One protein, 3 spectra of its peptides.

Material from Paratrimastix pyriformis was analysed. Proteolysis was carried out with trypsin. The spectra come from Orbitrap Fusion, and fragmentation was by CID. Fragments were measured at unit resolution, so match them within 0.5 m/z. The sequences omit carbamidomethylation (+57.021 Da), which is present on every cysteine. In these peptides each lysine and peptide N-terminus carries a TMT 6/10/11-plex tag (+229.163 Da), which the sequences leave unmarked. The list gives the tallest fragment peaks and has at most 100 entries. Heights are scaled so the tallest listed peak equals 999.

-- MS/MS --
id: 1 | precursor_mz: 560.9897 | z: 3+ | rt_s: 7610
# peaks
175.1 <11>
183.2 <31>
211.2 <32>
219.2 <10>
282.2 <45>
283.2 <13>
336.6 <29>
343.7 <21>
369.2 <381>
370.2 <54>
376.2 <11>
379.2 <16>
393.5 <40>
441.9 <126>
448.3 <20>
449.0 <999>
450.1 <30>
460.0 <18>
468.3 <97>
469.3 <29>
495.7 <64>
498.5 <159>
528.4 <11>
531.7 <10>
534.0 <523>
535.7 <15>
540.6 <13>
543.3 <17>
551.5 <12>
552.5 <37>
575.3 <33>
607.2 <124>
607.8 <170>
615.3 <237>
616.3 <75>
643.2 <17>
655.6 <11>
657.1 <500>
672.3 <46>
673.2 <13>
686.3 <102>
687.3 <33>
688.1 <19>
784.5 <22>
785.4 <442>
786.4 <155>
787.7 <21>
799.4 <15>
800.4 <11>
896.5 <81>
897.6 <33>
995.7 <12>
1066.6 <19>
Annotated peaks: 369.2 y3 +PPR; 468.3 y4 +V; 615.3 y5 +F; 686.3 y6 +A; 343.7 y6++; 896.5 y8 +PI; 449.0 y8++; 575.3 b3 +TED; 672.3 b4 +P; 336.6 b4++; 785.4 b5 +L; 441.9 b6++ +P; 498.5 b7++ +I; 1066.6 b8 +A; 534.0 b8++; 607.8 b9++ +F; 657.1 b10++ +V; 370.2 y3 iso1; 469.3 y4 iso1; 616.3 y5 iso1; 673.2 b4 iso1; 687.3 y6 iso1; 786.4 b5 iso1; 897.6 y8 iso1
Peptide: TEDPLPIAFVPPR
Confidence: near certain, 99%

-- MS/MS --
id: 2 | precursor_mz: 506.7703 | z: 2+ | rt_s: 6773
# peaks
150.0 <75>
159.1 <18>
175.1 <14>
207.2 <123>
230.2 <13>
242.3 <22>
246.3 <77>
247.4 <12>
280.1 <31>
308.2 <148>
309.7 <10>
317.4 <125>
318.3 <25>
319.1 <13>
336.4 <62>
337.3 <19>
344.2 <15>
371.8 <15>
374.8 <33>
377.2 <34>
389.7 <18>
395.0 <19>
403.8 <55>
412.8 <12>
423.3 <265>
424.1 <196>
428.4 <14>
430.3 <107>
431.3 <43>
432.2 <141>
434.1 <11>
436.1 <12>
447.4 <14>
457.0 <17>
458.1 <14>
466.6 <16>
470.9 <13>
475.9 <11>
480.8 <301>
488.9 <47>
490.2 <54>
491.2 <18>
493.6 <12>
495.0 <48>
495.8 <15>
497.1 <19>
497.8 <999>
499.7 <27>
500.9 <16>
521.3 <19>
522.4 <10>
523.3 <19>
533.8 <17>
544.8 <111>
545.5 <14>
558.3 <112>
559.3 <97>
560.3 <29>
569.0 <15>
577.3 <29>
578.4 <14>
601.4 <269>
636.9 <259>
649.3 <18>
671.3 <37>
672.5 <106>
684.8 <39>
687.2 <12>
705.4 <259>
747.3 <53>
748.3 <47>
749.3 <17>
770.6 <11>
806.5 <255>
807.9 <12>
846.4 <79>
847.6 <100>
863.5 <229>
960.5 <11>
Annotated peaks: 150.0 y1 +M; 207.2 y2 +G; 308.2 y3 +T; 377.2 b1 +F; 577.3 b3 +LS; 705.4 b4 +Q; 806.5 b5 +T; 863.5 b6 +G; 497.8 precursor-H2O++; 578.4 b3 iso1
Peptide: FLSQTGM
Confidence: near certain, 99%

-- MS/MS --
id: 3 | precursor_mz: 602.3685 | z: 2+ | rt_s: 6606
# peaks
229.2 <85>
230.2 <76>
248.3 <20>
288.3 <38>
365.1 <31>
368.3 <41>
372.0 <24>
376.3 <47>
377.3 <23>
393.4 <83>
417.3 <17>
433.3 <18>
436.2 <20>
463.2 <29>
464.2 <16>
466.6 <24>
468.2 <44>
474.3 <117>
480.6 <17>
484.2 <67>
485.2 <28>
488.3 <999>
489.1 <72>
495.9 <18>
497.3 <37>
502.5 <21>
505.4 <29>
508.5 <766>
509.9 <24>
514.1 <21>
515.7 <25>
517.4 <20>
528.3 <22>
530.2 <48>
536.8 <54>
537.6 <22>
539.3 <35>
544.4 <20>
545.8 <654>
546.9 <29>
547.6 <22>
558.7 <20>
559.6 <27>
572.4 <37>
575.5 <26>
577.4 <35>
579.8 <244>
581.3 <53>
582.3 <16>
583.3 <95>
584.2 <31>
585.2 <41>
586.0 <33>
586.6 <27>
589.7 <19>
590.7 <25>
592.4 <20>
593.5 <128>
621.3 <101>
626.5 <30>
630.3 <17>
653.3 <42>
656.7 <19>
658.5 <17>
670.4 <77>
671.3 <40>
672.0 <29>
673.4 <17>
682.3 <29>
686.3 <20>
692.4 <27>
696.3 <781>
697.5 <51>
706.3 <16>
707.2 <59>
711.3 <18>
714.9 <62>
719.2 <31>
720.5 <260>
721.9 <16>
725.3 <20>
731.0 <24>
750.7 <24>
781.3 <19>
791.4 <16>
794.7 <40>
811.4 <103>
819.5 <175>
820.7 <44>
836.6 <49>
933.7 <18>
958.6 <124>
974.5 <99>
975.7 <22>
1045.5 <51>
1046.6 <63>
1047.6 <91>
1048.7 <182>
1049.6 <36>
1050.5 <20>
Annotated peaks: 229.2 y2 +PL; 583.3 y5 +VVR; 696.3 y6 +L; 811.4 y7 +D; 393.4 b1 +Y; 508.5 b2 +D; 621.3 b3 +L; 720.5 b4 +V; 819.5 b5 +V; 488.3 b6++ +R; 368.3 y3-NH3; 958.6 b6-NH3; 365.1 a1; 584.2 y5 iso1; 820.7 b5 iso1
Peptide: YDLVVRPL
Confidence: near certain, 99%

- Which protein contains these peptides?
  RING-type domain-containing protein (PAPYR_6404, A0ABQ8UFE7).

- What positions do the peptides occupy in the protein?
  TEDPLPIAFVPPR (58-70), YDLVVRPL (71-78), FLSQTGM (715-721).

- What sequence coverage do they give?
  28 of the 848 residues, or 3%.